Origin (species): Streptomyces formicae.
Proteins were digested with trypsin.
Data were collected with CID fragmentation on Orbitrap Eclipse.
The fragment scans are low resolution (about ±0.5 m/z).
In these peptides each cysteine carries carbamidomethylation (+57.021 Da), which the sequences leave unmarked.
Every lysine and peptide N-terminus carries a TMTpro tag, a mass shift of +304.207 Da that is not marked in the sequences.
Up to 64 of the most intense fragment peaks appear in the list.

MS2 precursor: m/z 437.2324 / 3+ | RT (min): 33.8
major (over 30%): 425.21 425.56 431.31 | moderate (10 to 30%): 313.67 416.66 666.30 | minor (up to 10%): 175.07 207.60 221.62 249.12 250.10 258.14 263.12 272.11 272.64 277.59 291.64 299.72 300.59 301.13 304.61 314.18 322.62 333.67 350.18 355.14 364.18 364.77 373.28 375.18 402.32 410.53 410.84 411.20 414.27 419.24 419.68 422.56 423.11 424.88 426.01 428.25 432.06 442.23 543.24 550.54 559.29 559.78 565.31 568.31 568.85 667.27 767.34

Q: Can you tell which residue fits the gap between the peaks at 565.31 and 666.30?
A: Subtraction gives 100.99, which matches the residue mass of threonine (T) (101.05).

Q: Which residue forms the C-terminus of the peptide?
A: Arginine [R].

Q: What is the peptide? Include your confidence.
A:
- HTTTQFDR [0.99]

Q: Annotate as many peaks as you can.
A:
431.31 parent-H2O+++
666.30 y5
313.67 b3-H2O++
568.31 b7++
175.07 y1
442.23 b1
419.24 y3-H2O
565.31 y4
322.62 b3++
767.34 y6
667.27 y5 isotope
221.62 b1++
373.28 b4++

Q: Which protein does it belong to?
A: Alanine racemase N-terminal domain-containing protein (KY5_4040, A0A291QBW1), residues 332 to 339; number of other genes with the same peptide: 1.

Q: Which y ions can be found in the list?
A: y1, y4, y5 and y6.